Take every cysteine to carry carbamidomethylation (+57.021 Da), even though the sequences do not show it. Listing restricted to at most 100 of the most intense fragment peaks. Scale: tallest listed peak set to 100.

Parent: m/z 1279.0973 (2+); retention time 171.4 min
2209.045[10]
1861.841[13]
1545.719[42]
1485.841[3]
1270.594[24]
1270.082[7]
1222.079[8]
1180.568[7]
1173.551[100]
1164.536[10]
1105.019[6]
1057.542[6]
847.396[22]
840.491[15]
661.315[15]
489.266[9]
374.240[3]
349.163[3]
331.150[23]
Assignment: NPHSFINTTPHMSFVWGDDNIK 90%
Modified residues: none
Molecular formula: C115H165N31O34S
Theoretical neutral mass: 2556.1856 Da
Matched intensity: 93%
Protein: Probable malate:quinone oxidoreductase 2 (mqo2, Q88NF9)
Protein positions: 109-130
Taxon: Pseudomonas putida
Labelled peaks:
1173.551 → y20(2+)
1545.719 → y13
1270.594 → precursor-17(2+)
331.150 → b3-18
847.396 → y7
661.315 → y6
1861.841 → y16
1164.536 → y20-18(2+)
2209.045 → y19
489.266 → y4
1222.079 → y21(2+)
1270.082 → precursor-18(2+)
1180.568 → y10
1105.019 → y19(2+)
374.240 → y3
349.163 → b3

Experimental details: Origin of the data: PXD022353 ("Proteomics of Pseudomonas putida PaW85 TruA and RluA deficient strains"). The sample under study is from Pseudomonas putida KT2440. Conditions of this sample: strain: PaW85 (KT2440 isogenic); material: whole cells; genotype: truA deletion; medium: M9 glucose + casamino acids; time: mid-log phase. Enzymatic digestion was performed using trypsin. Spectra were acquired on LTQ Orbitrap XL.